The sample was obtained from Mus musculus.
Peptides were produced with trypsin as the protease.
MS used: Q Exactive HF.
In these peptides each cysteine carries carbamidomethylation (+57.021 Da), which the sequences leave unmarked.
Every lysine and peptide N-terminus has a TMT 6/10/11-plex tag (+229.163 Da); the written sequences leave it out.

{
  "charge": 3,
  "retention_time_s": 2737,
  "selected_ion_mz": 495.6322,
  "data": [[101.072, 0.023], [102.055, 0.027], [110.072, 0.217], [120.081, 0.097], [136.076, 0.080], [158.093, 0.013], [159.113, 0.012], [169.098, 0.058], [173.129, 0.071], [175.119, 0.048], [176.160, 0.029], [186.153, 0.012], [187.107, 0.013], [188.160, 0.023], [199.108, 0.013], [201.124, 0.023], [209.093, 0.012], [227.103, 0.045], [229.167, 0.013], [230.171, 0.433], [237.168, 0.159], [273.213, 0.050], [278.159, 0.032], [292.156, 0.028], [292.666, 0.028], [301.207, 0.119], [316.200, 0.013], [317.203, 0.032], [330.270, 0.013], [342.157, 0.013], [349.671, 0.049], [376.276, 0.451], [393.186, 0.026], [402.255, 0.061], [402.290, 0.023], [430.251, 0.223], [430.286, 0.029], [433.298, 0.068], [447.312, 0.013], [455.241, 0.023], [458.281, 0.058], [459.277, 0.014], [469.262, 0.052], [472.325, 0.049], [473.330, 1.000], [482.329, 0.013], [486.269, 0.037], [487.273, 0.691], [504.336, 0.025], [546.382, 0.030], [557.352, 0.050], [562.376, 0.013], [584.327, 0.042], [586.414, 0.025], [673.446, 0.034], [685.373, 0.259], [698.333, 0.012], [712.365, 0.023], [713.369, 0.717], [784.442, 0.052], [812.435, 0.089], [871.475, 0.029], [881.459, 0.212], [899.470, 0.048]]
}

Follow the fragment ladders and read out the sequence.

Neutral mass 1483.875 Da (precursor m/z 495.6322, 3+).

y series from the C-terminal end, starting value H2O + H+ (19.018):
y1 376.276: +357.258 = K(+229.16)
y2 473.330: +97.054 = P
y3 586.414: +113.084 = L/I
y4 673.446: +87.032 = S
Subtracting the last y ion from MH+: 811.44 = a stretch of undetermined residues

Starting from a proton (1.007), the b series reads from the N-terminus:
b1 301.207: +300.200 = A with the terminal +229.16
b2 430.251: +129.044 = E
b3 487.273: +57.022 = G
b4 584.327: +97.054 = P
b5 713.369: +129.042 = E
b6 812.435: +99.066 = V
b7 899.470: +87.035 = S
Mass difference, last b ion to MH+ minus H2O: 567.40 = a stretch of undetermined residues

With a calculated mass of 1483.865 Da, AEGPEVSLPK is the matched peptide. The masses do not tell L from I, so that choice is not read from the ladders.

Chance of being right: 99%
Ions assigned: {"immonium E": 102.055, "int(VS-CO)": 159.113, "int(VS-H2O)": 169.098, "int(SL-CO)": 173.129, "int(VS)": 187.107, "int(PE-CO)": 199.108, "int(SL)": 201.124, "int(PE-H2O)": 209.093, "int(PE)": 227.103, "intact tag": 230.171, "y2(2+)": 237.168, "a1": 273.213, "b1": 301.207, "y1": 376.276, "a2": 402.255, "b2": 430.251, "a3": 459.277, "b3-H2O": 469.262, "y2": 473.330, "b3": 487.273, "b4": 584.327, "y3": 586.414, "y4": 673.446, "a5": 685.373, "b5": 713.369, "a6": 784.442, "b6": 812.435, "a7": 871.475, "b7-H2O": 881.459, "b7": 899.470}